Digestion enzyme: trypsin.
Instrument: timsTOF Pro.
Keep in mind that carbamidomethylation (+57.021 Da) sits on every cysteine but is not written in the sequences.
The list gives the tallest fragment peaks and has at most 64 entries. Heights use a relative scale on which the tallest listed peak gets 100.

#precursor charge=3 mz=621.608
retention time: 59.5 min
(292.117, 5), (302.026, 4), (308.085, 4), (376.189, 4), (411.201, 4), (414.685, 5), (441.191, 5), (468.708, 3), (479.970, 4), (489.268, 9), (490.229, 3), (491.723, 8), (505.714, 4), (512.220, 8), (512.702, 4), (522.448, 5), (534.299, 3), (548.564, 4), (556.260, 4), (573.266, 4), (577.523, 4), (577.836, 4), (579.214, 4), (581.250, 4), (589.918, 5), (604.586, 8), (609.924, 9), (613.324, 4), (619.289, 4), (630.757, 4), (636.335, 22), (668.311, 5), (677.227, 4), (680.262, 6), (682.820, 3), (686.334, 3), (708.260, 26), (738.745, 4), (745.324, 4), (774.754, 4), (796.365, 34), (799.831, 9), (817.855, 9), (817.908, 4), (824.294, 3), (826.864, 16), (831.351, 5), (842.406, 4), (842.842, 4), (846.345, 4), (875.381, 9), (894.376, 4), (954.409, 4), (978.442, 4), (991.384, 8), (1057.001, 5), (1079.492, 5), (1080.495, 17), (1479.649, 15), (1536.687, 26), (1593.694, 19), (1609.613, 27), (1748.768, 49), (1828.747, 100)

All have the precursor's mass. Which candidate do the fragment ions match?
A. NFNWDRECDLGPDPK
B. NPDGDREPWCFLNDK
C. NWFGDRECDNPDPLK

The answer is B.

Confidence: firm
Labelled peaks: 376.189: y(3) | 489.268: y(4) | 636.335: y(5) | 796.365: y(6) | 491.723: y(7)^2 | 1079.492: y(8) | 682.820: y(10)^2 | 1479.649: y(11) | 1536.687: y(12) | 1748.768: y(14) | 441.191: b(8)^2 | 817.855: y(13)-NH3^2 | 490.229: internal FLND